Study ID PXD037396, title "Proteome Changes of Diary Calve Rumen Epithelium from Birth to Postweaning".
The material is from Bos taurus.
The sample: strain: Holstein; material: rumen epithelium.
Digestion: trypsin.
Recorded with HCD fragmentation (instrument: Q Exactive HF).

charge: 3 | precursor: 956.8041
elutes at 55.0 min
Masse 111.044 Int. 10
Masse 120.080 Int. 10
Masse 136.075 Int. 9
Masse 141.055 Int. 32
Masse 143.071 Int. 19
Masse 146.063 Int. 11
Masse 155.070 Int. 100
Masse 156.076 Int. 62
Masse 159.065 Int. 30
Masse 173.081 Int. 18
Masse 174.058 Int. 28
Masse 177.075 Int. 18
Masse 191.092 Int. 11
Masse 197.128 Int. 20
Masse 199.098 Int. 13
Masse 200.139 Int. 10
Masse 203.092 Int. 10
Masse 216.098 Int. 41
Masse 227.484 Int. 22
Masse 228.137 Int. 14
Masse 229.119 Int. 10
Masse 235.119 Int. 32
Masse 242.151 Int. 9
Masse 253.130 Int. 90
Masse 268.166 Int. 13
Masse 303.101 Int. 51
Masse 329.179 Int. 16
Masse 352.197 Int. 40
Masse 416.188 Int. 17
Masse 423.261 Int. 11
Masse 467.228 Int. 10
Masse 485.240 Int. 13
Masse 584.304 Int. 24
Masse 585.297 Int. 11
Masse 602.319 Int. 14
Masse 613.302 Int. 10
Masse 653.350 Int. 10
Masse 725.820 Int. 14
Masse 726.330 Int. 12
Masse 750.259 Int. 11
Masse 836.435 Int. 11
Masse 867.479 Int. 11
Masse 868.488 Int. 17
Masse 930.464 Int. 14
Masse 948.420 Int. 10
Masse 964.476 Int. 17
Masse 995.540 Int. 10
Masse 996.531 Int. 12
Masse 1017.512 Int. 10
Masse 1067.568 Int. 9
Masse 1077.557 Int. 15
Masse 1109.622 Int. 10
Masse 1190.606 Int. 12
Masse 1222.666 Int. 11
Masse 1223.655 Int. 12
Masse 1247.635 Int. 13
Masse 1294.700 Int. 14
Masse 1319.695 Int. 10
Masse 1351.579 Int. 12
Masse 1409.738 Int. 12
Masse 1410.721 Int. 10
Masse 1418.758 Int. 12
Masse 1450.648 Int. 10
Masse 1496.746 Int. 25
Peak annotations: 156.076 [y1+], 253.130 [y2+], 352.197 [y3+], 836.435 [y7+], 964.476 [y8+], 1077.557 [y9+], 1319.695 [y11+], 1418.758 [y12+], 216.098 [b2+], 329.179 [b3+], 602.319 [b6+], 1351.579 [b12+], 1450.648 [b13+], 235.119 [y2-H2O+], 485.240 [b5-H2O+], 584.304 [b6-H2O+], 585.297 [b6-NH3+]
Possible identities:
1. TNLSSVSDC[Carbamidomethyl]MQQVVELLQEQNIVPH, very high, 99%
Precursor mass error: +3.9 ppm
Taxon: Bos taurus
Measured neutral mass: 2867.390 Da